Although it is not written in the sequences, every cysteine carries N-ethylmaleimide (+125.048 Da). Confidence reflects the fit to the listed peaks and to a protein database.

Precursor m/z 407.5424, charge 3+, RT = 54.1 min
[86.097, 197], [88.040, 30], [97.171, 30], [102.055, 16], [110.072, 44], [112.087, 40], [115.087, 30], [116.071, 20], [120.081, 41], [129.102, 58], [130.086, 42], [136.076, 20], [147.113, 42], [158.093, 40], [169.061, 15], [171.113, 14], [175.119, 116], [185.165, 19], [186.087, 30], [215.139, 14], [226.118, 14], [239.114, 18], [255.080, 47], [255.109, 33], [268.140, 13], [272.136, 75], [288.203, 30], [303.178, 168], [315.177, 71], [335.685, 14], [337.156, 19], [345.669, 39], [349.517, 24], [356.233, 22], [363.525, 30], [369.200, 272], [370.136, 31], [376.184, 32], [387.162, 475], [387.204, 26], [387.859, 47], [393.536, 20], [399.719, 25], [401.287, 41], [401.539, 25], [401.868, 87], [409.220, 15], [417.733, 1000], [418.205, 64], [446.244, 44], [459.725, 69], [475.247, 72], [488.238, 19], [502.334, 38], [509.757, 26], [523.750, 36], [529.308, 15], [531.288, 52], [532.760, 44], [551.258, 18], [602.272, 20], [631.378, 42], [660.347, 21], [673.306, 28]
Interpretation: DRDFRIDGAR
Match confidence: confident
Mods: none
Molecular formula: C50H81N19O17
Calculated mass: 1219.6058 Da
Precursor error: -0.3 ppm
Intensity explained: 73%
Bond coverage: 8 of 9
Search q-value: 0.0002
Organism: Drosophila melanogaster
Annotation: y7++ = 417.73; b3 = 387.16; y9+++ = 369.20; imm. L/I = 86.10; y3 = 303.18; y1 = 175.12; parent-NH3+++ = 401.87; b2 = 272.14; y8++ = 475.25; b7++ = 459.73; y4 = 418.21; y5 = 531.29; imm. F = 120.08; imm. R-NH3 = 112.09; y1-NH3 = 158.09; b5++ = 345.67; b9++ = 523.75; b2-NH3 = 255.11; b3-NH3 = 370.14; a1 = 88.04; b5-NH3 = 673.31; parent-H2O+++ = 401.54; b5-NH3++ = 337.16; b8++ = 488.24; y7-NH3++ = 409.22; y6-NH3++ = 335.69

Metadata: The specimen is from Drosophila melanogaster. Conditions of this sample: strain: S2R+; material: cells; genotype: control knockdown (lacZ dsRNA). Protein cleavage by trypsin. The instrument in this experiment was Q Exactive Plus; ions were fragmented by HCD.